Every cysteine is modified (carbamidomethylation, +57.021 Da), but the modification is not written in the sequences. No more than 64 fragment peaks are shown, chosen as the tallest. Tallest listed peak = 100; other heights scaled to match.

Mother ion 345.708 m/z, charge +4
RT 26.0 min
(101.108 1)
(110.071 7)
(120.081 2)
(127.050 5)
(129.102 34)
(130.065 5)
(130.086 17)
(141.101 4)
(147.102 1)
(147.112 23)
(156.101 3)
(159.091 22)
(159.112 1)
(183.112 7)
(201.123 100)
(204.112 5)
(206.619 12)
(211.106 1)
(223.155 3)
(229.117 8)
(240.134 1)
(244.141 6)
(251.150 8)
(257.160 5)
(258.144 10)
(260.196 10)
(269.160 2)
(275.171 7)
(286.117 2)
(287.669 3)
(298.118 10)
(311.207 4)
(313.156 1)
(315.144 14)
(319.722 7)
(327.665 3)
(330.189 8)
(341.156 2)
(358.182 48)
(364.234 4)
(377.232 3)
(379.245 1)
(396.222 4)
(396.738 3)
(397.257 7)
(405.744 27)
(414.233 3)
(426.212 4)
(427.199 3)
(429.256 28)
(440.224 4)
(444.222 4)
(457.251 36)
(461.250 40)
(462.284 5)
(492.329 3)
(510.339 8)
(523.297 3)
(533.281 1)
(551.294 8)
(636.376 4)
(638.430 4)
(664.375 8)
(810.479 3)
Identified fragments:
mz,ion
147.112,y1 +K
260.196,y2 +I
397.257,y3 +H
510.339,y4 +L
638.430,y5 +K
319.722,y5²⁺
377.232,y6²⁺ +D
810.479,y7 +G
405.744,y7²⁺
462.284,y8²⁺ +L
244.141,b2 +RS
358.182,b3 +N
457.251,b4 +V
129.102,y1-H2O
130.086,y1-NH3
379.245,y3-H2O
492.329,y4-H2O
311.207,y5-NH3²⁺
396.738,y7-H2O²⁺
341.156,b3-NH3
440.224,b4-NH3
330.189,a3
429.256,a4
364.234,internal-LHI
414.233,internal-SNVL
101.108,Imm-K
110.071,Imm-H
Call: RSNVLGDKLHIK
Match confidence: 99%
Lower-ranked matches: none
Modified residues: none
Chemical formula: C60H106N20O17
Monoisotopic mass: 1378.8045 Da
Matched intensity: 49%
Bonds covered: 10 of 11
Protein match: Myeloid leukemia factor 1 (MLF1, P58340)
Species: Homo sapiens
Observed mass: 1378.803 Da

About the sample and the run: Sample organism: Homo sapiens. Sample details: material: ejaculated spermatozoa. For digestion, trypsin was used. Dissociation method: HCD.